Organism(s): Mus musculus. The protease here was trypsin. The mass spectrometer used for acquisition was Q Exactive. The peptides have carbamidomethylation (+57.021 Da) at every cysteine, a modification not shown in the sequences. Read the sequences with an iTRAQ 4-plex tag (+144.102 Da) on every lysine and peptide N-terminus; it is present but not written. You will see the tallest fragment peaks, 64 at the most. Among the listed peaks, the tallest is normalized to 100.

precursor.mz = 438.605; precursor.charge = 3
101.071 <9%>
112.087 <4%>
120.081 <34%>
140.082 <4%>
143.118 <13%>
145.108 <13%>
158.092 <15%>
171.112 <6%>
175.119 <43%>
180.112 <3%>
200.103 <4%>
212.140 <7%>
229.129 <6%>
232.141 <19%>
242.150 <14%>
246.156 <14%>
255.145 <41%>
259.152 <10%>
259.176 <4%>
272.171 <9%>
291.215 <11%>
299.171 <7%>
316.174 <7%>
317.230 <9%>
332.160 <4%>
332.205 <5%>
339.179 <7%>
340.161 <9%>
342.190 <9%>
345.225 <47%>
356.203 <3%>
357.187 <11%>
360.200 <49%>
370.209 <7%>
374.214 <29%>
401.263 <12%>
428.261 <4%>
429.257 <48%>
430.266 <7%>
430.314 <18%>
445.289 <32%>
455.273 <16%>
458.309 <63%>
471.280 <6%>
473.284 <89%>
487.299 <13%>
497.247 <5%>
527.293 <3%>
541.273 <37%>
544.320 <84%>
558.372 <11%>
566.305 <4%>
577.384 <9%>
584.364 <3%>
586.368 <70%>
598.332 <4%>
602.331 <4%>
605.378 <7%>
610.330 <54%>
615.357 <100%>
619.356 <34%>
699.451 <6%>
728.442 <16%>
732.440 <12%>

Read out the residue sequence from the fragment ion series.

The precursor is at m/z 438.605, its charge is 3+, and its neutral mass is 1312.793 Da.

From the C-terminus, the y series, with water plus one proton (19.018) as its origin:
y1 175.119: +156.101 = R
y2 246.156: +71.037 = A
y3 374.214: +128.058 = Q
y4 487.299: +113.085 = L/I
y5 544.320: +57.021 = G
y6 615.357: +71.037 = A
y7 728.442: +113.085 = L/I
Subtracting the last y ion from MH+: 585.36 = an unassigned stretch

The b-ion series, read from the N-terminus, with a start of 1.007 (one proton):
b1 259.152: +258.145 = N with the terminal +144.10
b2 360.200: +101.048 = T
b3 473.284: +113.084 = L/I
b4 586.368: +113.084 = L/I
b5 699.451: +113.083 = L/I

The matched peptide reads NTLLIAGLQAR and has a calculated mass of 1312.795 Da. The masses do not tell L from I, so that choice is not read from the ladders.

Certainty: 99%
Peak identities: immonium Q = 101.071, immonium R-NH3 = 112.087, internal-GL-CO = 143.118, tag ion = 145.108, y_1-NH3 = 158.092, internal-GL = 171.112, y_1 = 175.119, internal-QA = 200.103, y_2-NH3 = 229.129, internal-LQ = 242.150, y_2 = 246.156, b_1 = 259.152, internal-GLQ = 299.171, a_2 = 332.205, b_2-H2O = 342.190, y_3-H2O = 356.203, y_3-NH3 = 357.187, b_2 = 360.200, internal-AGLQ = 370.209, y_3 = 374.214, a_3 = 445.289, b_3-H2O = 455.273, b_3 = 473.284, y_4 = 487.299, y_5-NH3 = 527.293, y_5 = 544.320, a_4 = 558.372, b_4 = 586.368, y_6-NH3 = 598.332, y_6 = 615.357, b_5 = 699.451, y_7 = 728.442